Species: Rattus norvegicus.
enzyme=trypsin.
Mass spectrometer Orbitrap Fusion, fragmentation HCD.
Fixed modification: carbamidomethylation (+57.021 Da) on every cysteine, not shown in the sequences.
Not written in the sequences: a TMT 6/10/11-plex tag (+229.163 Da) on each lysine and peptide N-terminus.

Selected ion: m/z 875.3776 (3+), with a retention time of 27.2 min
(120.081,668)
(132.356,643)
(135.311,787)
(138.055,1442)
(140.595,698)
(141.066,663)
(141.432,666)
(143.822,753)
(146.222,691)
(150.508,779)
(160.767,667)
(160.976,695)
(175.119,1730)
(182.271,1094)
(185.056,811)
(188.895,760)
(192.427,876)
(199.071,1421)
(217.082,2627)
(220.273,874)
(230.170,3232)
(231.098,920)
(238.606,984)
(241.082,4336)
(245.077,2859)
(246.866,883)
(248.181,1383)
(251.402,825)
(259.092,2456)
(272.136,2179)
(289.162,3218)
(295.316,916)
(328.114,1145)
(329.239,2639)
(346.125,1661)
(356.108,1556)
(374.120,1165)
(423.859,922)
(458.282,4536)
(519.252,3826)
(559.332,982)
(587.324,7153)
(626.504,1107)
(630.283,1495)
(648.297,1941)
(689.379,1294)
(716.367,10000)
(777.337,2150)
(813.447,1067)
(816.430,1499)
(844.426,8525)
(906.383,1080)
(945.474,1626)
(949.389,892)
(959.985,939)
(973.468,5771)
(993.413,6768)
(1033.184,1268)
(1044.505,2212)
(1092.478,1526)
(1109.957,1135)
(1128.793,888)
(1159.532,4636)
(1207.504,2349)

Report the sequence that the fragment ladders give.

The precursor ion (m/z 875.3776, charge 3+) has a neutral mass of 2623.111 Da.

y ions read from the C-terminal end; the starting point is water plus a proton (19.018):
y1 175.119: +156.101 = R
y2 289.162: +114.043 = N
y4 519.252: +230.090 = maybe E + T, or M + V; order not shown
y5 648.297: +129.045 = E
y6 777.337: +129.040 = E
y7 906.383: +129.046 = E
y8 993.413: +87.030 = S
y9 1092.478: +99.065 = V
y10 1207.504: +115.026 = D
Delta (MH+ - last y): 1416.61 = a gap, not read here

b ions, from the N-terminus, starting at a proton (1.007):
b1 329.239: +328.232 = V with the terminal +229.16
b2 458.282: +129.043 = E
b3 587.324: +129.042 = E
b4 716.367: +129.043 = E
b5 844.426: +128.059 = Q
b6 973.468: +129.042 = E
b7 1044.505: +71.037 = A
b8 1159.532: +115.027 = D

Between the cleavages of b 1159.532 and y 1207.504, by the precursor mass: 258.09 = perhaps E + E

What the steps support is VEEEQEAD[gap 258.09]DVSEEE[gap 230.090]NR; they leave the rest open.

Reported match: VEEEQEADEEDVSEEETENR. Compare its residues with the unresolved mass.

258.09 = EE (calculated 258.085)
230.090 = TE (calculated 230.090)
Its calculated mass is 2623.110 Da, and the precursor gives 2623.111.

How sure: 99%
Annotation:
y1	175.119
internal-SE-H2O	199.071
internal-SE	217.082
tag ion	230.170
internal-ET	231.098
internal-EE-H2O	241.082
internal-DE	245.077
internal-EE	259.092
y2-NH3	272.136
y2	289.162
internal-SEE-H2O	328.114
b1	329.239
internal-SEE	346.125
internal-DEE-H2O	356.108
internal-DEE	374.120
b2	458.282
y4	519.252
a3	559.332
b3	587.324
y5-H2O	630.283
y5	648.297
b4	716.367
y6	777.337
a5	816.430
b5	844.426
y7	906.383
a6	945.474
b6	973.468
y8	993.413
b7	1044.505
y9	1092.478
b8	1159.532
y10	1207.504